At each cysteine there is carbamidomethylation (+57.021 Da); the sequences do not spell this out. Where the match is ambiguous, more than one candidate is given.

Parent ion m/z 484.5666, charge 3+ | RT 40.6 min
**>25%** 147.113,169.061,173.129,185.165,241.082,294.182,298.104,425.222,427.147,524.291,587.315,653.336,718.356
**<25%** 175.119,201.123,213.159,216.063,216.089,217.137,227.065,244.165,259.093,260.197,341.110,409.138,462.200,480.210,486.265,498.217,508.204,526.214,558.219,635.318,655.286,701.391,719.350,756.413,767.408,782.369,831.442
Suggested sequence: EDNYVIMTTTHK (90%)
Mass error: +1.2 ppm
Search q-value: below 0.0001
Protein match: Endoplasmic reticulum lectin (ERLEC1, A0AAA9SSZ3)
Neutral mass: 1450.678 Da
Annotated peaks: 147.113 y1, 718.356 y6, 587.315 y5, 831.442 y7, 341.110 b3-H2O, 486.265 y4, 227.065 b2-H2O

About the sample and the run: Organism(s): Bos taurus. Sample details: material: testes parenchyma. The sample was digested using trypsin. Instrument: Q Exactive, HCD.